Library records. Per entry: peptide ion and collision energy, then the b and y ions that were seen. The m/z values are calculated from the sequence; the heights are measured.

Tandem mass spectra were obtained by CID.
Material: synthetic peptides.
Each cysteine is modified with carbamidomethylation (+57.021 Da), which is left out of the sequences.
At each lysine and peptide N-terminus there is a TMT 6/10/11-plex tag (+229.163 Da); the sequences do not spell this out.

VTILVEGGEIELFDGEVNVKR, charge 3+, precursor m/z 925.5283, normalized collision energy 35
1931.021 (1) = b16
1891.012 (1) = y15
1744.957 (15) = b14
1647.927 (3) = y12
1629.930 (1) = b13
1534.843 (3) = y11
1482.862 (3) = b12
1405.800 (6) = y10
1369.778 (8) = b11
1300.733 (12) = b20^2
1292.716 (12) = y9
1240.735 (7) = b10
1223.673 (49) = y20^2
1173.149 (12) = y19^2
1145.648 (14) = y8
1127.651 (18) = b9
1116.607 (33) = y18^2
1060.065 (18) = y17^2
1030.621 (26) = y7
1010.531 (12) = y16^2
998.608 (7) = b8
973.599 (4) = y6
946.010 (25) = y15^2
941.587 (6) = b7
917.499 (6) = y14^2
888.988 (6) = y13^2
884.565 (26) = b6
844.557 (8) = y5
824.467 (17) = y12^2
767.925 (8) = y11^2
755.523 (25) = b5
745.488 (7) = y4
703.404 (15) = y10^2
656.454 (26) = b4
646.862 (4) = y9^2
631.445 (3) = y3
573.327 (3) = y8^2
543.370 (14) = b3
532.377 (6) = y2
515.814 (100) = y7^2
487.303 (1) = y6^2
430.286 (10) = b2
422.782 (10) = y5^2
373.248 (3) = y4^2
329.239 (8) = b1
316.226 (1) = y3^2

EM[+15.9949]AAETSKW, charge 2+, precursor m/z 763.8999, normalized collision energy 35
950.514 (33) = y6
750.435 (67) = y4
661.855 (100) = b8^2
649.387 (33) = y3
648.322 (33) = b4
359.213 (33) = b1

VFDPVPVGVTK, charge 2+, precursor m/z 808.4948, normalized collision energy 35
1287.751 (7) = y10
1240.714 (3) = b10
1140.683 (6) = y9
1139.666 (3) = b9
1040.598 (2) = b8
1025.656 (85) = y8
983.576 (3) = b7
928.603 (1) = y7
829.534 (33) = y6
787.455 (21) = b5
732.482 (1) = y5
688.387 (2) = b4
633.413 (9) = y4
591.334 (100) = b3
576.392 (2) = y3
477.323 (9) = y2
476.307 (7) = b2
376.276 (8) = y1
329.239 (7) = b1

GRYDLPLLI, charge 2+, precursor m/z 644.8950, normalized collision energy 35
1157.688 (3) = b8
1044.604 (20) = b7
834.467 (17) = b5
721.383 (49) = b4
606.356 (1) = b3
579.348 (100) = b8^2
568.407 (20) = y5
522.806 (71) = b7^2
466.264 (19) = b6^2
455.323 (8) = y4
443.293 (3) = b2
417.737 (14) = b5^2
361.195 (43) = b4^2
245.186 (3) = y2

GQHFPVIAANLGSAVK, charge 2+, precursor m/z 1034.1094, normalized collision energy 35
1691.943 (10) = b15
1652.969 (6) = y14
1592.875 (4) = b14
1521.838 (2) = b13
1515.910 (15) = y13
1434.806 (4) = b12
1377.784 (8) = b11
1368.841 (100) = y12
1271.788 (3) = y11
1264.700 (7) = b10
1172.720 (14) = y10
1150.657 (7) = b9
1079.620 (13) = b8
1059.636 (26) = y9
1008.583 (18) = b7
988.599 (19) = y8
917.562 (13) = y7
895.499 (17) = b6
891.017 (1) = y15^2
846.475 (1) = b15^2
826.988 (3) = y14^2
803.519 (9) = y6
796.430 (5) = b5
717.906 (2) = b12^2
699.378 (63) = b4
690.435 (17) = y5
689.396 (3) = b11^2
633.413 (7) = y4
632.854 (3) = b10^2
575.832 (2) = b9^2
552.309 (38) = b3
546.381 (7) = y3
540.314 (2) = b8^2
475.344 (7) = y2
415.250 (12) = b2
376.276 (18) = y1